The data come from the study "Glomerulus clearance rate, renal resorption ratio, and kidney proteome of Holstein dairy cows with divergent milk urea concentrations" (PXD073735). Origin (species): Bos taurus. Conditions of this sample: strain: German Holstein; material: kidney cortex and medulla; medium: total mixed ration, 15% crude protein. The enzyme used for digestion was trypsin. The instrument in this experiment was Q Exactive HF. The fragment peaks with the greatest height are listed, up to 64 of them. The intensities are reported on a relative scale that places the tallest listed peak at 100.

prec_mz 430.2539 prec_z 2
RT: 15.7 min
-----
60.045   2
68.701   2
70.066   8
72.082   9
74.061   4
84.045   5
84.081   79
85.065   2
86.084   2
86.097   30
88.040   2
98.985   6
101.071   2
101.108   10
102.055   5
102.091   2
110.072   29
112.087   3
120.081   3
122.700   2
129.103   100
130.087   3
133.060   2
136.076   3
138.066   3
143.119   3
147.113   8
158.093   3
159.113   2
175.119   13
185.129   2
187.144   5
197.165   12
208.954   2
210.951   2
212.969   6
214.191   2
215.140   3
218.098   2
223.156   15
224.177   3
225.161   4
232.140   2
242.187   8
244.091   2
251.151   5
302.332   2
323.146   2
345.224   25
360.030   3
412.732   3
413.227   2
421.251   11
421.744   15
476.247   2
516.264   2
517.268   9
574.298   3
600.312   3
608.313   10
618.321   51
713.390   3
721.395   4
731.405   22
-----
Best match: KLTGDLGR
ID confidence: almost certain
Modified residues: none
Molecular formula: C36H66N12O12
Intensity explained: 51%
Cleavages seen: 6 of 7
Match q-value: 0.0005
Organism: Bos taurus
Fragment ions:
84.081: imm. K-NH3
618.321: y6
86.097: imm. L/I
345.224: y3
731.405: y7
421.744: precursor-NH3 2+
175.119: y1
421.251: precursor-H2O 2+
101.108: a1
517.268: y5
242.187: b2
225.161: b2-NH3
74.061: imm. T
158.093: y1-NH3
600.312: y6-H2O
224.177: b2-H2O
112.087: imm. R-NH3
713.390: y7-H2O
88.040: imm. D
232.140: y2
214.191: a2